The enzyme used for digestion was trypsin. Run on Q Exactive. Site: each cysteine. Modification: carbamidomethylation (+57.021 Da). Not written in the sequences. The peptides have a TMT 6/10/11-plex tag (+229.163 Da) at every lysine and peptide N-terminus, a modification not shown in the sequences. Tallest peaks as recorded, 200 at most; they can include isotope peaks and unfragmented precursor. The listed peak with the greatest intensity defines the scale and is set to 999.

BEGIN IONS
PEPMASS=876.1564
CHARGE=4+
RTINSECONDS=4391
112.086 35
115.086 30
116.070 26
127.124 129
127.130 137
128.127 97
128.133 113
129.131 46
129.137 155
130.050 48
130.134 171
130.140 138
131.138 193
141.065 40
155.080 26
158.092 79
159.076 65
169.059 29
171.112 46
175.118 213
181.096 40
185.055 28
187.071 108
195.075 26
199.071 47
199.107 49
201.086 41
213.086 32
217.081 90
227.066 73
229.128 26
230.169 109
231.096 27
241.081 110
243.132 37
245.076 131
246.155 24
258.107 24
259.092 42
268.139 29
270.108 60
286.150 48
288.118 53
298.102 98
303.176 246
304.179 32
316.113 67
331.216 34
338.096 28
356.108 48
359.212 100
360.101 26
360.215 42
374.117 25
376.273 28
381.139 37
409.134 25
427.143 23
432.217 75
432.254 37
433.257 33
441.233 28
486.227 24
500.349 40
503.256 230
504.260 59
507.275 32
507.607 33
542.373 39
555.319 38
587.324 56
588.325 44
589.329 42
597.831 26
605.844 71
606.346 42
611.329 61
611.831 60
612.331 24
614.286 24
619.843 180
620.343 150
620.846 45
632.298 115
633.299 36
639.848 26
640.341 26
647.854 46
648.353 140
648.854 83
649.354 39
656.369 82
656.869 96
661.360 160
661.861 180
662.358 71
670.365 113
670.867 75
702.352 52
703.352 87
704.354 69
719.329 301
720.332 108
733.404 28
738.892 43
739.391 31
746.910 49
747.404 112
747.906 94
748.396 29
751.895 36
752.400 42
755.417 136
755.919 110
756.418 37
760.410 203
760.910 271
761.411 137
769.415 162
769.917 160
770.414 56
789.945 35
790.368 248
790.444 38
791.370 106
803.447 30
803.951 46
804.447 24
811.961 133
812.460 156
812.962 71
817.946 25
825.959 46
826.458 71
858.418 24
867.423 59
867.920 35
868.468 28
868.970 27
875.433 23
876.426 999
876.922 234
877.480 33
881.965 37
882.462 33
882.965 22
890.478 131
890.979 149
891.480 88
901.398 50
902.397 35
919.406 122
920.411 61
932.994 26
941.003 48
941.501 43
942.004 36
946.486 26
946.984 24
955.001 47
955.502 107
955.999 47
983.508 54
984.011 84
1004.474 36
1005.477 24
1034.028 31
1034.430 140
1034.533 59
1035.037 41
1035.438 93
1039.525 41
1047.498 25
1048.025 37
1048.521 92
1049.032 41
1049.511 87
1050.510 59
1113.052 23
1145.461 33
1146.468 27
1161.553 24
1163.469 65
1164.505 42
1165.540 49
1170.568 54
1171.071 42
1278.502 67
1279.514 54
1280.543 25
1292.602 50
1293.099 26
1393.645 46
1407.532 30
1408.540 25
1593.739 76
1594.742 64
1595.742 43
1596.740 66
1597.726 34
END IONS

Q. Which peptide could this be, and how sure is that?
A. RRPGASPTGETPTIEEGEEDEDEASEAEGAR, high

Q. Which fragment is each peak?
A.
112.086: imm. R-NH3
127.124: tag reporter
127.130: tag reporter
128.127: tag reporter
128.133: tag reporter
129.131: tag reporter
129.137: tag reporter
130.134: tag reporter
130.140: tag reporter
131.138: tag reporter
141.065: AS-H2O internal
155.080: PG internal
158.092: y1-NH3
159.076: AS internal
169.059: GE-H2O internal
171.112: PT-CO internal
175.118: y1
181.096: PT-H2O internal
187.071: GE internal
199.071: SE-H2O internal
199.107: PT internal
201.086: EA internal
213.086: ET-H2O internal
217.081: SE internal
227.066: ED-H2O internal
229.128: y2-NH3
230.169: whole tag
231.096: ET internal
241.081: EE-H2O internal
243.132: IE internal
245.076: ED internal
246.155: y2
258.107: AEG internal
259.092: EE internal
270.108: TGE-H2O internal
286.150: y3-NH3
288.118: TGE internal
298.102: EEG-H2O internal
303.176: y3
304.179: y3 M+1
316.113: EEG internal
356.108: EED-H2O internal
360.101: DED internal
374.117: EED internal
432.217: y4
441.233: PTIE internal
486.227: y5-NH3
503.256: y5
504.260: y5 M+1
542.373: b2
555.319: b9++
611.329: b10-NH3++
611.831: b10-NH3++ M+1
612.331: b10-NH3++ M+2
614.286: y6-H2O
619.843: b10++
620.343: b10++ M+1
620.846: b10++ M+2
632.298: y6
633.299: y6 M+1
661.360: b11-H2O++
661.861: b11-H2O++ M+1
662.358: b11-H2O++ M+2
670.365: b11++
670.867: b11++ M+1
719.329: y7
720.332: y7 M+1
760.410: b13-H2O++
760.910: b13-NH3++
761.411: b13-NH3++ M+1
769.415: b13++
769.917: b13++ M+1
770.414: b13++ M+2
790.368: y8
791.370: y8 M+1
825.959: b14++
826.458: b14++ M+1
881.965: b15-NH3++
882.462: b15-NH3++ M+1
882.965: b15-NH3++ M+2
890.478: b15++
890.979: b15++ M+1
891.480: b15++ M+2
901.398: y9-H2O
902.397: y9-H2O M+1
919.406: y9
920.411: y9 M+1
946.486: b16-NH3++
946.984: b16-NH3++ M+1
955.001: b16++
955.502: b16++ M+1
955.999: b16++ M+2
983.508: b17++
984.011: b17++ M+1
1034.430: y10
1035.438: y10 M+1
1039.525: b18-NH3++
1048.025: b18++
1048.521: b18++ M+1
1049.032: b18++ M+2
1145.461: y11-H2O
1146.468: y11-H2O M+1
1161.553: b20-NH3++
1163.469: y11
1278.502: y12
1279.514: y12 M+1
1407.532: y13
1408.540: y13 M+1
Probably co-isolated: ELDDATEANEGLSR (2+), giving y4 432.254, b3 587.324, b4 702.352, y10 1047.498